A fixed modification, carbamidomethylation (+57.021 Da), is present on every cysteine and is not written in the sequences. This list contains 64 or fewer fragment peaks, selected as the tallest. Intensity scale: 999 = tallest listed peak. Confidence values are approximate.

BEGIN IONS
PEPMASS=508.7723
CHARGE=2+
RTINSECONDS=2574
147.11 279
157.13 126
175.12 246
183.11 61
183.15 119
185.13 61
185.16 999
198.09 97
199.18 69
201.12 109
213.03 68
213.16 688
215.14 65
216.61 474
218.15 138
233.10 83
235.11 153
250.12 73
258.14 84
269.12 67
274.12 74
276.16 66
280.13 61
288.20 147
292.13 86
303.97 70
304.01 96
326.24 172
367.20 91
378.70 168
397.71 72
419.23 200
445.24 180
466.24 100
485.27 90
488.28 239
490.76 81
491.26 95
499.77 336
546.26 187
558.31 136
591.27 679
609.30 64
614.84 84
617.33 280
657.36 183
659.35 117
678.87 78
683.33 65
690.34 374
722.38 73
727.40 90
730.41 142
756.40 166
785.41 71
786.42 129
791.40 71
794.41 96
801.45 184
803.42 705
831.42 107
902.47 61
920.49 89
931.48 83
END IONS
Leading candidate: QSALEAELR
Reliability: possible, 50%
Could also be: QSALEAEIR, possible, 50%
Observed mass: 1015.530 Da
Identified fragments under the best match: 175.12 y1, 198.09 b2-H2O, 269.12 b3-H2O, 288.20 y2, 488.28 y4, 499.77 precursor-H2O^2, 617.33 y5, 730.41 y6, 801.45 y7

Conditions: Material from Bos taurus was analysed. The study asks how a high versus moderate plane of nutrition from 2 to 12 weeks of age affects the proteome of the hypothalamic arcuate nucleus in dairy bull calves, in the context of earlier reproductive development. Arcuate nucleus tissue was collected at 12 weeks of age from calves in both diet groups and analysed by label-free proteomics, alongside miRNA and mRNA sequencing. Conditions of this sample: material: hypothalamic arcuate nucleus. Proteolysis was carried out with trypsin. The instrument was Q Exactive HF, and the fragmentation method was HCD.